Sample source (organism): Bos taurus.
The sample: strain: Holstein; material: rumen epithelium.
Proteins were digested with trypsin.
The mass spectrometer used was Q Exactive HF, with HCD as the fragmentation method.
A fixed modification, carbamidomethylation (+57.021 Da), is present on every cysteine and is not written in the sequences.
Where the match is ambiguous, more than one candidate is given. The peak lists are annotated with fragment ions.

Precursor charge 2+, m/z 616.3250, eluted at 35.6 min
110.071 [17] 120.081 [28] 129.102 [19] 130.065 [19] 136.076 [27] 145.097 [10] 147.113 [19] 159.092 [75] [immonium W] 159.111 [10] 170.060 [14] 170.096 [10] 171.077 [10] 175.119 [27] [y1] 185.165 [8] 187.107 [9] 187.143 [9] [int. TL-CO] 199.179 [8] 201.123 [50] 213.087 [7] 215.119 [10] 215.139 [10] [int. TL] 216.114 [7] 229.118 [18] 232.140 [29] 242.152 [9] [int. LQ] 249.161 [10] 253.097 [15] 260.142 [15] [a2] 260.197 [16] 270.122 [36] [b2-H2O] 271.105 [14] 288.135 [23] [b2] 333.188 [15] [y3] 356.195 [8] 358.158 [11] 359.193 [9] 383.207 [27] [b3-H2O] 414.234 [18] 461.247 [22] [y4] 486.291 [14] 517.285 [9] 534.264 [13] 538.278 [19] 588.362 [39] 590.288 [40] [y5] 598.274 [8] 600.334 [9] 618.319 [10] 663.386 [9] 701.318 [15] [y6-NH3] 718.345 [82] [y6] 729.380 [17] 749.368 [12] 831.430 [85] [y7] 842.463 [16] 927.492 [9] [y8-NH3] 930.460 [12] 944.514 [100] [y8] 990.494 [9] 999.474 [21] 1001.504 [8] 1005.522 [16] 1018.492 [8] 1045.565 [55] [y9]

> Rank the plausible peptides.
WTLLQEQGTR (confidence 99%)

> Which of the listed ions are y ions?
y1, y3, y4, y5, y6, y7, y8 and y9.

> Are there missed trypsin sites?
It has none.

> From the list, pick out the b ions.
b2.

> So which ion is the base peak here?
Identity of m/z 944.514: y8 - the last 8 residues (LLQEQGTR), charge 1+.